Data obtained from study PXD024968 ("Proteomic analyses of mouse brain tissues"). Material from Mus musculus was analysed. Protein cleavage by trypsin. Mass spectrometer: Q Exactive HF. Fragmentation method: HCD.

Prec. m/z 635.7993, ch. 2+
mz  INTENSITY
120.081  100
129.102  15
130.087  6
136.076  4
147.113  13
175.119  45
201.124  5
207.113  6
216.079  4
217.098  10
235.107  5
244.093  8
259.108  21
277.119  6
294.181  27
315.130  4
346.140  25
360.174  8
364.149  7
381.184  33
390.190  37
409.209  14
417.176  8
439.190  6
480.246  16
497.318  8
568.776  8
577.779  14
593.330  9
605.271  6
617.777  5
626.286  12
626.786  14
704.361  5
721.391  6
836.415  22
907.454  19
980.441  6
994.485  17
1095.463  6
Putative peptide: [+42.0106]-SFSADQIADFK [99%]
Modifications: acetylation on the N-terminus
Theoretical neutral mass: 1269.5877 Da
Mass error: -2.9 ppm
Matched intensity: 62%
What each peak is: 120.081 Imm-F | 294.181 y2 | 346.140 b3-18 | 836.415 y7 | 259.108 b2-18 | 907.454 y8 | 994.485 y9 | 480.246 y4 | 129.102 y1-18 | 409.209 y3 | 147.113 y1 | 217.098 int FS-18 | 593.330 y5 | 417.176 b4-18 | 244.093 int DQ | 364.149 b3 | 207.113 int FS-28 | 277.119 b2 | 721.391 y6 | 130.087 y1-17 | 235.107 int FS | 704.361 y6-17 | 315.130 int ADQ